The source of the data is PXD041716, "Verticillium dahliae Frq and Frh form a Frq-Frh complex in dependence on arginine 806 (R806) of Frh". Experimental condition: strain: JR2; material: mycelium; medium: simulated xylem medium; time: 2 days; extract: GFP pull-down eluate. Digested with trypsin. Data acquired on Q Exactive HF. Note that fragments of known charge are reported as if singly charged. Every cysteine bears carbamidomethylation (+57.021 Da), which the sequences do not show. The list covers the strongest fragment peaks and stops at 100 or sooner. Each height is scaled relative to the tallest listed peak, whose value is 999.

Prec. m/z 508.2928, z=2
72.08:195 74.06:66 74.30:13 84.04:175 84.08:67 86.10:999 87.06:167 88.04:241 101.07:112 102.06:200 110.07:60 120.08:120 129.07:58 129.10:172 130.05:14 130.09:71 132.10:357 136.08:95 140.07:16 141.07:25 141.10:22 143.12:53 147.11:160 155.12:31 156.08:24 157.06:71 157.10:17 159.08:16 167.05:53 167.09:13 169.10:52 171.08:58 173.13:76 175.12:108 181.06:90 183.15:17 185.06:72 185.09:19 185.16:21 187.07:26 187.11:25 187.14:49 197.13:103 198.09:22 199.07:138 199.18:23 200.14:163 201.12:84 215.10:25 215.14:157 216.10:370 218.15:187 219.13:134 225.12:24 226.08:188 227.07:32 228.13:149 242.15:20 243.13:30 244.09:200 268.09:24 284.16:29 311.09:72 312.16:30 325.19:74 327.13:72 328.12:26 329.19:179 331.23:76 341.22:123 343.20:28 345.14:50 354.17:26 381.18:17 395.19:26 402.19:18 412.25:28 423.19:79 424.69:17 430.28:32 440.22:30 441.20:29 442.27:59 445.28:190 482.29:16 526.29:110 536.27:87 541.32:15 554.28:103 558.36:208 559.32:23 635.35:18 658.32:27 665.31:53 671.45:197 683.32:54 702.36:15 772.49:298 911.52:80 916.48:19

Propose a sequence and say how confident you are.
NETLLNIAK [very high]

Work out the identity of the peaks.
74.06 = T immonium; 84.04 = E-H2O immonium; 84.08 = K-NH3 immonium; 86.10 = L/I immonium; 87.06 = a1; 102.06 = E immonium; 129.10 = y1-H2O; 130.09 = y1-NH3; 147.11 = y1; 187.14 = internal TL-CO; 197.13 = internal TL-H2O; 200.14 = y2-H2O; 201.12 = y2-NH3; 215.14 = internal TL; 216.10 = a2; 218.15 = y2; 226.08 = b2-H2O; 227.07 = b2-NH3; 228.13 = internal LN; 244.09 = b2; 327.13 = b3-H2O; 328.12 = b3-NH3; 331.23 = y3; 341.22 = internal LLN; 345.14 = b3; 441.20 = b4-NH3; 442.27 = y8-H2O^2; 445.28 = y4; 554.28 = b5-NH3; 558.36 = y5; 671.45 = y6; 772.49 = y7

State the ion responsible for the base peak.
m/z 86.10 corresponds to L/I immonium, i.e. the immonium ion of leucine or isoleucine.

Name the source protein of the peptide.
Uncharacterized protein (VDGE_07799, A0A366PG03), residues 215 to 223; it is shared, with other genes numbering 1.